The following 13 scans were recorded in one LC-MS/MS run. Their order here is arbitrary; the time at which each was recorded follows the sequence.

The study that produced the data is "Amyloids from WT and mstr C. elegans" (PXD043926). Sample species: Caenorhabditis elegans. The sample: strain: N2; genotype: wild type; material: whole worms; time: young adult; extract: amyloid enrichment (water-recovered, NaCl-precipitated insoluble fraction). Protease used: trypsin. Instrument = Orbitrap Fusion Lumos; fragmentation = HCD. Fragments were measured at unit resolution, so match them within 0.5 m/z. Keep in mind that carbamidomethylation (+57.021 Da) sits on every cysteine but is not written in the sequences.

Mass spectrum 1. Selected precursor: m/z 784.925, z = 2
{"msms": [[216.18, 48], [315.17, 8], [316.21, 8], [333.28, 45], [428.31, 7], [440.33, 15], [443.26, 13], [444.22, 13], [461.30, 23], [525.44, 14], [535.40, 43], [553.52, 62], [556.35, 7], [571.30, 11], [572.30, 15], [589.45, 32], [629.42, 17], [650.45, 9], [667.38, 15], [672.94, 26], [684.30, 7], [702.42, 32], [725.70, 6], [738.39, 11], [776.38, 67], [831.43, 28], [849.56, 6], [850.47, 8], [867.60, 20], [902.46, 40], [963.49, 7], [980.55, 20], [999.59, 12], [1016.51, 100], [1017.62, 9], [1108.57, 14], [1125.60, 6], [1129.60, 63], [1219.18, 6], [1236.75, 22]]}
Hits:
  (-17.03)-QISKLNAEIQQWK (99%)
Explained peaks:
1016.51	y8
776.38	precursor-H2O^2
1129.60	y9
553.52	b5
333.28	y2
535.40	b5-H2O
902.46	y7
702.42	y5
589.45	y4
831.43	y6
672.94	y11^2
461.30	y3
1236.75	b11
867.60	b8
980.55	b9
629.42	y10^2
667.38	b6
572.30	y4-NH3
440.33	b4
525.44	a5
1108.57	b10
443.26	y3-H2O
999.59	y8-NH3
738.39	b7
571.30	y4-H2O
1017.62	y8 13C
650.45	b6-NH3
315.17	y2-H2O
850.47	b8-NH3
684.30	y5-H2O
963.49	b9-NH3
556.35	y9-H2O^2
849.56	b8-H2O
Eluted at 32.3 min

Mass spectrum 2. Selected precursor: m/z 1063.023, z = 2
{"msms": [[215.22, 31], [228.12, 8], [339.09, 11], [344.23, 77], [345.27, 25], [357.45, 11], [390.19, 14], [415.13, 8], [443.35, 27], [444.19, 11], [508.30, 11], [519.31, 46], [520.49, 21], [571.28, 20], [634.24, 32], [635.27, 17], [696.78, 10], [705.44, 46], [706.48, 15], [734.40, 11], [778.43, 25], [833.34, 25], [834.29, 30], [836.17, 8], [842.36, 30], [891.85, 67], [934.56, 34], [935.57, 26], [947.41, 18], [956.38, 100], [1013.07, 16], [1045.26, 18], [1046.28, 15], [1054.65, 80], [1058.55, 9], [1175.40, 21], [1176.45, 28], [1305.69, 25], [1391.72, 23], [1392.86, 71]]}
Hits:
  TIEVQYSELQTKADEQSR (99%)
Explained peaks:
956.38	y16^2
344.23	b3
891.85	y15^2
519.31	y4
705.44	y6
934.56	y8
634.24	y5
215.22	b2
842.36	y14^2
443.35	b4
935.57	y8 13C
833.34	y7
1391.72	y12
1175.40	y10
520.49	y4 13C
571.28	b5
635.27	y5 13C
390.19	y3
734.40	b6
444.19	b4 13C
696.78	y12^2
415.13	a4
Eluted at 22.5 min

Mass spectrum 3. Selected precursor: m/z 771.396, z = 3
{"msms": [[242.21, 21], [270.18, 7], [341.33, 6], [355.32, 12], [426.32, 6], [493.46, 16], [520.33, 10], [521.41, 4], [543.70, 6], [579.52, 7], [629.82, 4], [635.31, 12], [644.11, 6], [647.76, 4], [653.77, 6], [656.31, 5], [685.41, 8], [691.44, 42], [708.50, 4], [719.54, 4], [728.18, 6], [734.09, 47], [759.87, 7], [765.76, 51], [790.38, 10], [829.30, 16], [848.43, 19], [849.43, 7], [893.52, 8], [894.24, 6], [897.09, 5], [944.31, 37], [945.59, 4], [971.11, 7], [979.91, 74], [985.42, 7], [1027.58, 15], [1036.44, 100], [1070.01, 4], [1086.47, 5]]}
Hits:
  LKIATEKLEEATHNVDESER (99%)
Explained peaks:
1036.44	y18^2
979.91	y17^2
765.76	precursor-H2O^3
734.09	y19^3
691.44	y18^3
944.31	y16^2
242.21	b2
848.43	y7
829.30	y14^2
493.46	y8^2
355.32	b3
635.31	y5
520.33	y4
790.38	b14^2
893.52	y15^2
579.52	y10^2
985.42	y8
849.43	y7 13C
543.70	y9^2
426.32	b4
644.11	y11^2
656.31	b6
1086.47	y9
897.09	b16^2
521.41	y4 13C
708.50	y12^2
Eluted at 19.6 min

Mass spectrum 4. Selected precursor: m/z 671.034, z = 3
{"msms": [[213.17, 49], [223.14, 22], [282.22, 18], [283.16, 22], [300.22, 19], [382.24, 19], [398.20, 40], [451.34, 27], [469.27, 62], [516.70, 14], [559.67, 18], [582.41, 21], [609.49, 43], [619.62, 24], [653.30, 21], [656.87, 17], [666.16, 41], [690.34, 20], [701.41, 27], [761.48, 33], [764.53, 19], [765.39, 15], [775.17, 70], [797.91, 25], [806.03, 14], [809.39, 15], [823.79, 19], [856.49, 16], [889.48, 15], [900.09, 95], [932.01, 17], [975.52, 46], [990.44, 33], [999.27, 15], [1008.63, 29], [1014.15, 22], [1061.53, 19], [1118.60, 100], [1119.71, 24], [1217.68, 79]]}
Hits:
  VISYFAIVGATQAASGKEAK (99%)
Explained peaks:
1118.60	y12
900.09	y18^2
1217.68	y13
775.17	y16^2
213.17	b2
609.49	y13^2
666.16	y14^2
761.48	y8
990.44	y10
701.41	y15^2
1119.71	y12 13C
690.34	y7
300.22	b3
1061.53	y11
559.67	y12^2
282.22	b3-H2O
656.87	y14-H2O^2
856.49	y17^2
889.48	y9
Eluted at 29.1 min

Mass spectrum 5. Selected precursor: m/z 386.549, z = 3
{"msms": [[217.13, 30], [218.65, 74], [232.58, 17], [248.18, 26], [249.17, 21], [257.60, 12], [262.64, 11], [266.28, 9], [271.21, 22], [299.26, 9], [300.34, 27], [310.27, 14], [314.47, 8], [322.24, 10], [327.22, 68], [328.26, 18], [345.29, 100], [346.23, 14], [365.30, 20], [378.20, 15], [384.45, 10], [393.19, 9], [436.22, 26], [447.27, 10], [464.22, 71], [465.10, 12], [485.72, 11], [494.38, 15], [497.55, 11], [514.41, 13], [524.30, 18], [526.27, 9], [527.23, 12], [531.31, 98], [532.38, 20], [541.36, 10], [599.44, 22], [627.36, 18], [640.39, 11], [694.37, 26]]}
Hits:
  GLRHYWGLR (99%)
Explained peaks:
345.29	y3
531.31	y4
464.22	b4
327.22	b3
694.37	y5
271.21	y2-NH3
532.38	y4 13C
627.36	b5
232.58	b4^2
494.38	y7^2
465.10	b4 13C
299.26	a3
266.28	y4^2
314.47	b5^2
Eluted at 16.6 min

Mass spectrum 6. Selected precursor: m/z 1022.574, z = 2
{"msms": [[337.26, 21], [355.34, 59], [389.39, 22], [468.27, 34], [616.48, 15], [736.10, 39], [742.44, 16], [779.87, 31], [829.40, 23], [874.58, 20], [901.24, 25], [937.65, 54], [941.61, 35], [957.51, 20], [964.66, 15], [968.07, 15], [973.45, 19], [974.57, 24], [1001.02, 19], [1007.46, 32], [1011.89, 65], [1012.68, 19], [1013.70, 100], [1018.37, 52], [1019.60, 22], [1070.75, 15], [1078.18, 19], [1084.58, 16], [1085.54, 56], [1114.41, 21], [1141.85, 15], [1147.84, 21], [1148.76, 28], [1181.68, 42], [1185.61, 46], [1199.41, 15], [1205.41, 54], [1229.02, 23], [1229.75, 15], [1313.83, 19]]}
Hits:
  AVTTITGSKDLQNVNITLR (99%)
Explained peaks:
1013.70	precursor-H2O^2
937.65	y17^2
1185.61	y10
468.27	b5-H2O
779.87	y14^2
974.57	b10
829.40	y7
389.39	y3
957.51	y8
1313.83	y11
1070.75	y9
616.48	y5
Eluted at 26.5 min

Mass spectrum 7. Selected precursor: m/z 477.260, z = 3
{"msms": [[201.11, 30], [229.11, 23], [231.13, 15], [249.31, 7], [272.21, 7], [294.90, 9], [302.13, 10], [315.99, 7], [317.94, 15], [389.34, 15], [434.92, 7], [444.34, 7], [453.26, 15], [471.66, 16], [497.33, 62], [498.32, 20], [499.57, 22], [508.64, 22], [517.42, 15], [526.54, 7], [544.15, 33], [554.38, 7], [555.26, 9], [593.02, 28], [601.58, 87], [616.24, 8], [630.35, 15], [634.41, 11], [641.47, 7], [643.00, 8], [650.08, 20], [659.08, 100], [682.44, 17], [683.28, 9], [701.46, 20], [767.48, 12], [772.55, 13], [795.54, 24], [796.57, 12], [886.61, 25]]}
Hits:
  LDDAENAALKGGKK (99%)
Explained peaks:
659.08	y13^2
601.58	y12^2
544.15	b5 or y11^2
201.11	a2
886.61	y9
229.11	b2
508.64	y10^2
650.08	y13-H2O^2
701.46	y7
471.66	precursor-H2O^3
630.35	y6
517.42	y5
389.34	y4
772.55	y8
434.92	y9-H2O^2
Eluted at 12.2 min

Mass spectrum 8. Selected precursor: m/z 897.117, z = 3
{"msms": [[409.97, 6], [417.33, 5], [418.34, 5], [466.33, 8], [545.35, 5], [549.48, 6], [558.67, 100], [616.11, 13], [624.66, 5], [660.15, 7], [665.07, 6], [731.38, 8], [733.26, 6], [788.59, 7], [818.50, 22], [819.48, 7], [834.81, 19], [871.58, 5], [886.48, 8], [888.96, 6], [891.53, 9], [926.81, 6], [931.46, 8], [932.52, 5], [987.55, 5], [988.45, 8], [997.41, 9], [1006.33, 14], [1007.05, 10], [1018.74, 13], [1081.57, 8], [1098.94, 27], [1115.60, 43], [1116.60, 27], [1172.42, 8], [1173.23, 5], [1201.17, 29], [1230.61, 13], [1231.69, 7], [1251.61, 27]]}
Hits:
  GMTGFGQPRWEVLDPSISWQNRK (99%)
Explained peaks:
558.67	y9^2
1115.60	y9
1116.60	y9 13C
1098.94	y18^2
1251.61	y21^2
818.50	y6
834.81	y21^3
1006.33	y16^2
1230.61	y10
616.11	y10^2 or b11-NH3^2
466.33	y7^2
931.46	y7
731.38	y5
1231.69	y10 13C
819.48	y6 13C
417.33	y3
545.35	y4
Eluted at 31.9 min

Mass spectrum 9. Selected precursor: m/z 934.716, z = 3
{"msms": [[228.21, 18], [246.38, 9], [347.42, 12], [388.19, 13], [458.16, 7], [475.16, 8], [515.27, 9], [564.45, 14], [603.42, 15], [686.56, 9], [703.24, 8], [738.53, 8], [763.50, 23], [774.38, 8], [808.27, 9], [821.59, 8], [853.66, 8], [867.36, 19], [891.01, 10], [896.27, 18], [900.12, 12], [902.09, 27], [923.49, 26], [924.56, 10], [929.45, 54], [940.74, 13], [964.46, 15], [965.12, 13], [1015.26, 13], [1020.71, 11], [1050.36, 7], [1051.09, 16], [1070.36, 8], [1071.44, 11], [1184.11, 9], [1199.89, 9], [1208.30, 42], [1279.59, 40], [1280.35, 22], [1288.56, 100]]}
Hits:
  VKCSEVATHDEDSCNFCCQQTAR (99%)
Explained peaks:
1208.30	y20^2
902.09	y22^3
923.49	y7
763.50	y6
228.21	b2 or y2-H2O
964.46	y15^2
603.42	y5
564.45	b10^2
1015.26	y16^2
388.19	b3 or b7^2
940.74	b16^2
347.42	y3
1020.71	b17^2
924.56	y7 13C
686.56	b12^2
246.38	y2
703.24	b6
475.16	y4 or b4
774.38	b7
1070.36	y8
1050.36	y17^2
Eluted at 15.5 min

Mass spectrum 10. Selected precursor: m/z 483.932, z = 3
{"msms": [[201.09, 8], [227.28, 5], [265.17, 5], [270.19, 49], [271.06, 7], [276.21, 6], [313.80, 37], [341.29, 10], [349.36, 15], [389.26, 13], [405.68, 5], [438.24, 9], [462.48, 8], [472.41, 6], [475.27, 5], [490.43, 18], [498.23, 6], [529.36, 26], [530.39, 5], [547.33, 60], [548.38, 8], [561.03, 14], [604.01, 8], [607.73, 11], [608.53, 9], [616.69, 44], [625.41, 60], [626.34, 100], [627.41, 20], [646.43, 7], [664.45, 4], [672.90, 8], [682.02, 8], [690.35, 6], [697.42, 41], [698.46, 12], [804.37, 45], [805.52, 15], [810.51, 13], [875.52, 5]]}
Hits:
  SLERFGNVGTLTR (99%)
Explained peaks:
547.33	y5
625.41	y11^2
804.37	b7
529.36	y5-H2O
490.43	y4
805.52	b7 13C
561.03	y10^2
389.26	y3
548.38	y5 13C
201.09	b2
672.90	y12-H2O^2
682.02	y12^2
646.43	y6
690.35	b6
276.21	y2
Eluted at 22.2 min

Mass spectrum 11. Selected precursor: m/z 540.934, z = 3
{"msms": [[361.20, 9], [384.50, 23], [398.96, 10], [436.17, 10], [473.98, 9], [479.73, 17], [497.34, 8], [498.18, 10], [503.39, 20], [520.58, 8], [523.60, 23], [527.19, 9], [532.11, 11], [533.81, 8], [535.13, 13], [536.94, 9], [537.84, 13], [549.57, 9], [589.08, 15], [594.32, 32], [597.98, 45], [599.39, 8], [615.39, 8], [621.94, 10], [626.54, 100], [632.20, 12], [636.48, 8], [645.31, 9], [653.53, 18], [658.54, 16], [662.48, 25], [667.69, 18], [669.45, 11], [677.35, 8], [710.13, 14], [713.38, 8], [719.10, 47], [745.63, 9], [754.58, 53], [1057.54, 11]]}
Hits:
  IAIEHDQTNTHWR (99%)
Explained peaks:
754.58	y12^2
719.10	y11^2
597.98	y9^2
662.48	y10^2
479.73	y11^3
535.13	precursor-H2O^3
1057.54	y8
498.18	y3
621.94	b11-H2O^2
361.20	y2
599.39	y4
713.38	y5
497.34	y12-H2O^3
Eluted at 15.9 min

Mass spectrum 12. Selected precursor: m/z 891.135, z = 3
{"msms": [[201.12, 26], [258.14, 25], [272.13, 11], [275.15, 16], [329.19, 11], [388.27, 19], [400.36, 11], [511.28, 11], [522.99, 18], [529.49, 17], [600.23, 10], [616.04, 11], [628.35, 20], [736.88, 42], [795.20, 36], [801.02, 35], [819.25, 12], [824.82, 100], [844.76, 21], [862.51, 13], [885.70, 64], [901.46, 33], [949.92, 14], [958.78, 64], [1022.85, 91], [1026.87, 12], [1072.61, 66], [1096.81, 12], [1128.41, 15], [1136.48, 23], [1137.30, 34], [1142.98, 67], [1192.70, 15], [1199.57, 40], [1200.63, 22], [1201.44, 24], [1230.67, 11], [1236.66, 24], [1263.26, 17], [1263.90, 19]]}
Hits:
  SLAQEVKDLTDQLGEGGRSVAELQK (99%)
Explained peaks:
824.82	y23^3
1022.85	y19^2
1142.98	b22^2
958.78	y18^2
736.88	y14^2
1199.57	b23^2
801.02	y22^3
901.46	y17^2
201.12	b2
258.14	y2-NH3
1136.48	y21^2
844.76	y16^2
628.35	b6
388.27	y3
522.99	y10^2
1263.26	b24^2
275.15	y2
862.51	b17-H2O^2 or y24^3
616.04	y12^2
400.36	b4
272.13	b3
1230.67	y12
511.28	b5-H2O
Eluted at 35.7 min

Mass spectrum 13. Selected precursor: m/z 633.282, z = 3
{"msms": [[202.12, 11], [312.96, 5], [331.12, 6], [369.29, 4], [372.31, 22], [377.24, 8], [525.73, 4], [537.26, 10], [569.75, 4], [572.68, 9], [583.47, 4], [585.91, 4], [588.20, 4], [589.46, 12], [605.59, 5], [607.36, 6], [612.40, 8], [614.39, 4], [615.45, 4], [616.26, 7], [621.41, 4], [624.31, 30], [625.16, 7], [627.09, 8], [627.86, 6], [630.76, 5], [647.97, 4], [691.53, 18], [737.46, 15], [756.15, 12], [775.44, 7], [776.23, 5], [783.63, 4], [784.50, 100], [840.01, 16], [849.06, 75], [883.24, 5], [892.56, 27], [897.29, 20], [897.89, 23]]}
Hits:
  NSEGEDRTSGQLSCTTR (99%)
Explained peaks:
784.50	y14^2
849.06	y15^2
624.31	y5
892.56	y16^2
691.53	y12^2
840.01	y15-H2O^2
737.46	y6
756.15	y13^2
202.12	b2
537.26	y4
572.68	b11-H2O^2 or b11-NH3^2
377.24	y3
625.16	y5 13C
775.44	y14-H2O^2
331.12	b3
607.36	y5-NH3
369.29	y6^2
Eluted at 13.0 min